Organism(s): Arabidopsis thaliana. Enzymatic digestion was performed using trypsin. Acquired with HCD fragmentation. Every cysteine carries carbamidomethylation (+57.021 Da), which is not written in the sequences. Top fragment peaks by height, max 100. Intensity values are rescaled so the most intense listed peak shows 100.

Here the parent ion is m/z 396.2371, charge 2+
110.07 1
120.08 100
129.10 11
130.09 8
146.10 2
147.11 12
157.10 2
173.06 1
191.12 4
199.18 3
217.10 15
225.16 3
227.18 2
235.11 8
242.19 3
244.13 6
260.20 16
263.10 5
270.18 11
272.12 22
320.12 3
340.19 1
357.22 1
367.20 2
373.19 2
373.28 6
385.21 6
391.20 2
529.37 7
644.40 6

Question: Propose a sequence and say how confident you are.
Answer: FN[+0.9840]GVILK [99%]

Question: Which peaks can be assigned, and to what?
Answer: 120.08 F immonium | 129.10 y1-H2O | 130.09 y1-NH3 | 147.11 y1 | 157.10 internal GV | 173.06 internal N[+0.9840]G | 199.18 internal IL-CO | 227.18 internal IL | 235.11 a2 | 242.19 y2-H2O | 260.20 y2 | 263.10 b2 | 270.18 internal GVI | 272.12 internal N[+0.9840]GV | 320.12 b3 | 373.28 y3 | 385.21 internal N[+0.9840]GVI | 529.37 y5 | 644.40 y6

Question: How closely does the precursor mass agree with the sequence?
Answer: Calculation gives m/z 396.2367, hence an error of +1.0 ppm.